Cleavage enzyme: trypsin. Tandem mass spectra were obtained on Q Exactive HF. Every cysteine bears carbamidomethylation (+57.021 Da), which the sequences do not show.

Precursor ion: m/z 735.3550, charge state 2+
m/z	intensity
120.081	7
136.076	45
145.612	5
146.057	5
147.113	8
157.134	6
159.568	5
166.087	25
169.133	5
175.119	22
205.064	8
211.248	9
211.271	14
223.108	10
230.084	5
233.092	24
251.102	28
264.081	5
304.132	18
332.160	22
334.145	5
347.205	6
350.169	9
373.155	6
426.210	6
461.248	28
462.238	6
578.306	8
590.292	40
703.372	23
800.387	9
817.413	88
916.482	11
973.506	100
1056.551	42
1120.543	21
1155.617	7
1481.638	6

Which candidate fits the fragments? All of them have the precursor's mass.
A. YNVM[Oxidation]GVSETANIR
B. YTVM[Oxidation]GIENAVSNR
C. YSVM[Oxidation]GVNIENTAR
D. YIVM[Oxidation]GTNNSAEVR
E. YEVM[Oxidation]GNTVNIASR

C, sequence YSVM[Oxidation]GVNIENTAR. How many b and y ions does each candidate match? 2 for A, 1 for B, 11 for C, 1 for D and 1 for E.

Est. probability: 0.99
Ions assigned: y1+ at 175.12; y3+ at 347.21; y4+ at 461.25; y5+ at 590.29; y6+ at 703.37; y7+ at 817.41; y8+ at 916.48; y9+ at 973.51; y10+ at 1120.54; b2+ at 251.10; b3+ at 350.17; y7-NH3+ at 800.39; y11-CH4SO+ at 1155.62; b2-H2O+ at 233.09; b3-H2O+ at 332.16; a2+ at 223.11; internal M[Oxidation]G at 205.06; internal VM[Oxidation]G at 304.13; internal SVM[Oxidation] at 334.15; imm Y at 136.08